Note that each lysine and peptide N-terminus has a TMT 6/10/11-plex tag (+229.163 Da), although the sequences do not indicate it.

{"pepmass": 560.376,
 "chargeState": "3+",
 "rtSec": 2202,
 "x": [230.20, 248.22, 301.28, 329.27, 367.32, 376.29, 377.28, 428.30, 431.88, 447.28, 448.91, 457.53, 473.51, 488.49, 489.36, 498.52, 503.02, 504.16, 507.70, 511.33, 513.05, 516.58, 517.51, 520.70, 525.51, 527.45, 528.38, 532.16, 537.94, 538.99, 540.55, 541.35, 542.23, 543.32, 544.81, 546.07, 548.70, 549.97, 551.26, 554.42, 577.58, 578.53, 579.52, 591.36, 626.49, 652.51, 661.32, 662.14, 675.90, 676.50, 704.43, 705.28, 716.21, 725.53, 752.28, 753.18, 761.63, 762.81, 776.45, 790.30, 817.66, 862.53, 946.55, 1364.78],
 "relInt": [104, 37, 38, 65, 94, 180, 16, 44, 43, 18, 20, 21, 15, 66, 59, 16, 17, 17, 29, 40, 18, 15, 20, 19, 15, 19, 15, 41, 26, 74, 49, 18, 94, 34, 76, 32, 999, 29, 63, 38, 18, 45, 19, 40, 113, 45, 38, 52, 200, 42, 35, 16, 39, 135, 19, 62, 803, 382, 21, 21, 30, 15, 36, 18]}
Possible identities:
1. VVYILEKK - 0.99
Modified residues: only the fixed ones; Theoretical neutral mass: 1678.1002 Da; Share of listed intensity explained: 23%; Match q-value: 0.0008; Protein match: DIS3-like exonuclease 2 (DIS3L2, Q8IYB7)
Matched peaks:
301.28: a1+
329.27: b1+
367.32: y2++
376.29: y1+
377.28: y1+ isotope
428.30: b2+
431.88: y3++
488.49: y4++
544.81: y5++
591.36: b3+
626.49: y6++
652.51: b7++
675.90: y7++
704.43: b4+
705.28: b4+ isotope
817.66: b5+
946.55: b6+

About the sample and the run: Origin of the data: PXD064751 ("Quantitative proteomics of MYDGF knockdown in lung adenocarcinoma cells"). Sample organism: Homo sapiens. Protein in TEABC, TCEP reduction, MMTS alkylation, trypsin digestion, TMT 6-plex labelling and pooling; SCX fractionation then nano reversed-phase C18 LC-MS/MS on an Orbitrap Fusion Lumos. The proteins underwent trypsin digestion. Note that the data were acquired on Orbitrap Fusion Lumos with CID fragmentation. Fragment m/z values are accurate only to about 0.5.